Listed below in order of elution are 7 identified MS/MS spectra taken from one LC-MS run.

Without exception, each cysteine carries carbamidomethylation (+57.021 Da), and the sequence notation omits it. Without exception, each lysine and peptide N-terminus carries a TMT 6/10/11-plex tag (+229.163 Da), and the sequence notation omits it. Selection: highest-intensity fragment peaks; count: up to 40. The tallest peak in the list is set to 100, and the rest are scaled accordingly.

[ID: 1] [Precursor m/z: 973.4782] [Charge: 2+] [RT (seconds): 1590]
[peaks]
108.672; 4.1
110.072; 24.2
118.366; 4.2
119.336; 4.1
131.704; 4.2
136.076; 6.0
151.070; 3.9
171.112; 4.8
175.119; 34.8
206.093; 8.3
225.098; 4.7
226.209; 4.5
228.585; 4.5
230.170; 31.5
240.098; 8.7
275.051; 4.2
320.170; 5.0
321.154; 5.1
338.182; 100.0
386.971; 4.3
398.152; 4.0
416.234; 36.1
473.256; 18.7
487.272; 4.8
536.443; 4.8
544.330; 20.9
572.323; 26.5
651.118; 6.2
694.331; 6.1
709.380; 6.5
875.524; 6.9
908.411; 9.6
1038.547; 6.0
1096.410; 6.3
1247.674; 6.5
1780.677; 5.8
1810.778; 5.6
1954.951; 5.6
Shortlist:
* ADGVHTVEPTEAGDYR | 90%
Intensity explained: 72%
Order taken from the database: A1-D2, T6-E8, P9-D14
Interpreted peaks: y1 (175.119), y2 (338.182), y8 (908.411), b2 (416.234), b3 (473.256), b4 (572.323), b5 (709.380), b8 (1038.547), y2-H2O (320.170), y2-NH3 (321.154), a4 (544.330), imm. H (110.072), imm. Y (136.076), intact tag (230.170)

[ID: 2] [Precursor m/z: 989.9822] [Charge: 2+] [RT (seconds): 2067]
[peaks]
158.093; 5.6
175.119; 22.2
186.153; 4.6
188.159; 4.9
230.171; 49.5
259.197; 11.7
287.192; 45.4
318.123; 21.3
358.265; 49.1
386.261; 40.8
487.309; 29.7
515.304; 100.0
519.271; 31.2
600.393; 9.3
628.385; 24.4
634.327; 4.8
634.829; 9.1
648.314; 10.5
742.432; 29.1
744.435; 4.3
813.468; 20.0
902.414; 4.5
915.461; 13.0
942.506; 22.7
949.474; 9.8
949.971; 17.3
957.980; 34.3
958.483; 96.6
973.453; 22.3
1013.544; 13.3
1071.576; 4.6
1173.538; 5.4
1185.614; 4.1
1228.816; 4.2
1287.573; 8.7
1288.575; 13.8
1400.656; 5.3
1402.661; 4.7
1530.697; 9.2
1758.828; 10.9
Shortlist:
* GVEINAEAGNM(+15.99)EAICR | 99%
Intensity explained: 76%
Order taken from the database: G9-M11, A13-C15
Interpreted peaks: y1 (175.119), y4 (519.271), y5 (648.314), b1 (287.192), b2 (386.261), b3 (515.304), b4 (628.385), b5 (742.432), b6 (813.468), b7 (942.506), b8 (1013.544), y1-NH3 (158.093), y2-NH3 (318.123), y8-CH4SO (902.414), y9-CH4SO (973.453), y11-CH4SO (1173.538), y12-CH4SO (1287.573), y13-CH4SO (1400.656), a1 (259.197), a2 (358.265), a3 (487.309), a4 (600.393), prec-CH4SO++ (957.980), intact tag (230.171), y12-CH4SO isotope (1288.575)

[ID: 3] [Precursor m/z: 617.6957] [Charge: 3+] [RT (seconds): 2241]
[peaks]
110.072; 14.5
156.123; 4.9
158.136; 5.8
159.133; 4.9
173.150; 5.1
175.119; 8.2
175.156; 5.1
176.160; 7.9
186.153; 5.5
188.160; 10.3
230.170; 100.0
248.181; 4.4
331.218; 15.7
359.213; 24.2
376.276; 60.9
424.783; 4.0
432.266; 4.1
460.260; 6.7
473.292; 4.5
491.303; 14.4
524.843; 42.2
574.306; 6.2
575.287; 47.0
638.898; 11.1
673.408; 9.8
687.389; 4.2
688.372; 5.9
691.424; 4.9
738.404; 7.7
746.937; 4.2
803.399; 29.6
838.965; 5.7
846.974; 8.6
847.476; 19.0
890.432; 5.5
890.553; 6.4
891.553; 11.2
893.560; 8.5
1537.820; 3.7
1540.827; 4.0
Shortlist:
* ETDLDSLKDK | 99%
Intensity explained: 71%
Order taken from the database: none
Interpreted peaks: y1 (376.276), y2 (491.303), y3++ (424.783), y5++ (524.843), y7++ (638.898), y9++ (746.937), b1 (359.213), b2 (460.260), b3 (575.287), b4 (688.372), b5 (803.399), b6 (890.432), b9++ (738.404), y2-H2O (473.292), a1 (331.218), a2 (432.266), DSLK internal (673.408), intact tag (230.170)

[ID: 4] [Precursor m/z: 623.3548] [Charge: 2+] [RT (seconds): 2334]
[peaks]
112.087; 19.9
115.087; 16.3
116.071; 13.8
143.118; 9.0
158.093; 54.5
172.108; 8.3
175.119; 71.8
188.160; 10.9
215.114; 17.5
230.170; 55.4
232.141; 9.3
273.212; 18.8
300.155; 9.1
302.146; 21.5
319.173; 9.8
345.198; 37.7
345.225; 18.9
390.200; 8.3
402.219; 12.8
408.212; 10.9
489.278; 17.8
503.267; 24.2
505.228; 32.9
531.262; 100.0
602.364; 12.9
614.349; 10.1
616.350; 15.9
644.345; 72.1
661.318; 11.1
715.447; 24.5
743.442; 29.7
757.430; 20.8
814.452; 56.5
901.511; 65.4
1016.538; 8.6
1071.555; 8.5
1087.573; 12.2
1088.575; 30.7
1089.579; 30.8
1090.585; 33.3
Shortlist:
* DGEIIGLSGR | 99%
Intensity explained: 70%
Order taken from the database: none
Interpreted peaks: y1 (175.119), y2 (232.141), y3 (319.173), y5 (489.278), y6 (602.364), y7 (715.447), y9 (901.511), b1 (345.198), b2 (402.219), b3 (531.262), b4 (644.345), b5 (757.430), b6 (814.452), y1-NH3 (158.093), y2-NH3 (215.114), y3-NH3 (302.146), a3 (503.267), a4 (616.350), prec-H2O++ (614.349), GEI internal (300.155), imm. R-NH3 (112.087), intact tag (230.170)

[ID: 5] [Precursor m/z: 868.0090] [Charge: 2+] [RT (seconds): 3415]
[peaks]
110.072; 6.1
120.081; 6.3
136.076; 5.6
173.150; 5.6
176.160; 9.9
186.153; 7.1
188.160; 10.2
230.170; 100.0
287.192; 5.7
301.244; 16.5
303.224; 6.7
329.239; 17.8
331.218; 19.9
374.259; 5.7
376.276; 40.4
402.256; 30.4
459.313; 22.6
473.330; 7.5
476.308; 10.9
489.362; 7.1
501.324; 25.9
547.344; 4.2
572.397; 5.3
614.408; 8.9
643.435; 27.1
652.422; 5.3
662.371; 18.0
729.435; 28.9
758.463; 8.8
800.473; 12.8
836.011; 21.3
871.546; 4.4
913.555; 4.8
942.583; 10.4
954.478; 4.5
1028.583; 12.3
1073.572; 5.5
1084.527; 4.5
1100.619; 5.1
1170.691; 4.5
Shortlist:
* TAVLDAIDALM(+15.99)K | 98%
Intensity explained: 72%
Order taken from the database: A9-M11
Interpreted peaks: y1 (376.276), b1 (331.218), b2 (402.256), b3 (501.324), b4 (614.408), b5 (729.435), b6 (800.473), b7 (913.555), b8 (1028.583), y2-CH4SO (459.313), y3-CH4SO (572.397), y4-CH4SO (643.435), y5-CH4SO (758.463), y6-CH4SO (871.546), y7-CH4SO (942.583), y9-CH4SO (1170.691), a1 (303.224), a2 (374.259), a3 (473.330), prec-CH4SO++ (836.011), intact tag (230.170)

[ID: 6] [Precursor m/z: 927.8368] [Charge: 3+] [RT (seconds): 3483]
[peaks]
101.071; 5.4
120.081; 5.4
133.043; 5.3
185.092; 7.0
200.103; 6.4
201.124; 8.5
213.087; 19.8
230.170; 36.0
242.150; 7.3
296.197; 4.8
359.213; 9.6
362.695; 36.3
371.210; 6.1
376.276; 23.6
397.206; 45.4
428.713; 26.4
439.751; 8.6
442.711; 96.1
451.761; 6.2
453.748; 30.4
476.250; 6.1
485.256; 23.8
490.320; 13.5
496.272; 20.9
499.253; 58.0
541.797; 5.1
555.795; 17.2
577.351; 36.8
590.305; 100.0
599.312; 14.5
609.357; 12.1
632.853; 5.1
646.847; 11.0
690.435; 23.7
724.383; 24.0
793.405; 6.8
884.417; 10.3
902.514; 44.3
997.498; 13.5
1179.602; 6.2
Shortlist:
* EHLDCLLSLLQAGAEPDISNK | 99%
Intensity explained: 79%
Order taken from the database: L9-E15, P16-D17
Interpreted peaks: y1 (376.276), y2 (490.320), y3 (577.351), y4 (690.435), y6 (902.514), y6++ (451.761), b1 (359.213), b2 (496.272), b3 (609.357), b4 (724.383), b4++ (362.695), b5 (884.417), b5++ (442.711), b6 (997.498), b6++ (499.253), b7++ (555.795), b8++ (599.312), b8-H2O (1179.602), b8-H2O++ (590.305), b9-H2O++ (646.847), PD-CO internal (185.092), QA internal (200.103), LS internal (201.124), PD internal (213.087), LQ internal (242.150), imm. Q (101.071), imm. C(cam) (133.043), intact tag (230.170)

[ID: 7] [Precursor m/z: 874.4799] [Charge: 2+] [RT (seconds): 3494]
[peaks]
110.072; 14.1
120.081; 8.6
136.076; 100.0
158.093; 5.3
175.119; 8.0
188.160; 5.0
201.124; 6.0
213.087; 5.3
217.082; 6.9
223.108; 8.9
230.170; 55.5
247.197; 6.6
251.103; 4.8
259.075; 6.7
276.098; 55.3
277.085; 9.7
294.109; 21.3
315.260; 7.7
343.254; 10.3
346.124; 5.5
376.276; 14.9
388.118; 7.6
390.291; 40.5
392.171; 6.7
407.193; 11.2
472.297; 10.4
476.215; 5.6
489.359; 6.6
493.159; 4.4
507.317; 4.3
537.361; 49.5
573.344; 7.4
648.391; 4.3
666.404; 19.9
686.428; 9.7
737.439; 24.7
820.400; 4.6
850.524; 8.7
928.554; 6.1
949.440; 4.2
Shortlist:
* LETLIEVSIECGR | 90%
Intensity explained: 23%
Order taken from the database: V7-E10, C11-G12
Interpreted peaks: y1 (175.119), y3 (392.171), y7 (820.400), y8 (949.440), b1 (343.254), b2 (472.297), b3 (573.344), b4 (686.428), b6 (928.554), y1-NH3 (158.093), a1 (315.260), intact tag (230.170)

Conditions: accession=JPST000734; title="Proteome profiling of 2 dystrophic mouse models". Organism of origin: Mus musculus. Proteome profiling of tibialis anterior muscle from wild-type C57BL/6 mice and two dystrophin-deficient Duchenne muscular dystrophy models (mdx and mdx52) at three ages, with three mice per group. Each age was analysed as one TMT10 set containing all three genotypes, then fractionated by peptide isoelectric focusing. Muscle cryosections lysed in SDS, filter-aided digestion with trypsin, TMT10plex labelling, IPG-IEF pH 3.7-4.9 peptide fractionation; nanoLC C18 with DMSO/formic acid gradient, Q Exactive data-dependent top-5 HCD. Digested with trypsin. Mass spectrometer Q Exactive, fragmentation HCD.